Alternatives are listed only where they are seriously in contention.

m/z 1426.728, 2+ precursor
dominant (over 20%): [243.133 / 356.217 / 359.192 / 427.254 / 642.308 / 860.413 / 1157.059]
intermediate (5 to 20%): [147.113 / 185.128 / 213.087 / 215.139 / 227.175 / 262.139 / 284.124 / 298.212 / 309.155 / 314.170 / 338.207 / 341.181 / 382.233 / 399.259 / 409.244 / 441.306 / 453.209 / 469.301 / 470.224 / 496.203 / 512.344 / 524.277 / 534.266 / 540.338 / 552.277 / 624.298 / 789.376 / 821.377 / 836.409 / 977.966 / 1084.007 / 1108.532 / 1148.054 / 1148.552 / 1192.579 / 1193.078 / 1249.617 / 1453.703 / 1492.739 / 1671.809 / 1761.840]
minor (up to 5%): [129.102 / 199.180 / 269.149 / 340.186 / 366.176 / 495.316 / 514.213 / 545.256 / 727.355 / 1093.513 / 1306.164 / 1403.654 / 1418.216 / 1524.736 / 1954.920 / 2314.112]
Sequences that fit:
  IEILAPPNGSVPGDRITFDAFPGEPDK	99%
Molecular formula: C129H198N32O41; Theoretical neutral mass: 2851.4392 Da; Intensity explained: 82%; Cleavages seen: 14 of 26; Protein: Aminoacyl tRNA synthase complex-interacting multifunctional protein 1 (AIMP1, Q12904); Organism: Homo sapiens; Neutral mass: 2851.441 Da; Order taken from the database: I1-E2, P7-V11, P12-D14, R15-D19, G23-E24
Ion assignments: 147.11 is y1 +K, 262.14 is y2 +D, 359.19 is y3 +P, 545.26 is y5 +GE, 642.31 is y6 +P, 789.38 is y7 +F, 860.41 is y8 +A, 1492.74 is y13, 1761.84 is y16 +PGD, 1108.53 is y21^2, 1157.06 is y22^2 +P, 1192.58 is y23^2 +A, 243.13 is b2 +IE, 356.22 is b3 +I, 469.30 is b4 +L, 540.34 is b5 +A, 129.10 is y1-H2O, 341.18 is y3-H2O, 470.22 is y4-H2O, 624.30 is y6-H2O, 1148.05 is y22-H2O^2, 1148.55 is y22-NH3^2, 338.21 is b3-H2O, 215.14 is a2, 441.31 is a4, 512.34 is a5, 1418.22 is prec-NH3^2, 185.13 is internal-LA, 199.18 is internal-IL-CO, 213.09 is internal-PD, 227.18 is internal-IL, 284.12 is internal-PGE, 298.21 is internal-ILA, 309.16 is internal-PPN, 366.18 is internal-PPNG, 427.25 is internal-EILA, 453.21 is internal-PPNGS, 496.20 is internal-PGEPD, 552.28 is internal-PPNGSV, 1193.08 is y23^2 iso1

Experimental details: Source organism: Homo sapiens. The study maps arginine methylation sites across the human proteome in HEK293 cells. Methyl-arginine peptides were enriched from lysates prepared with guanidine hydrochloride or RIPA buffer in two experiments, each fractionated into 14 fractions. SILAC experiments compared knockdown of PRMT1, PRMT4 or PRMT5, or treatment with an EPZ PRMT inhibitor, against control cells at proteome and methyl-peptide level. Enzyme: trypsin. The peptide ions were fragmented by HCD.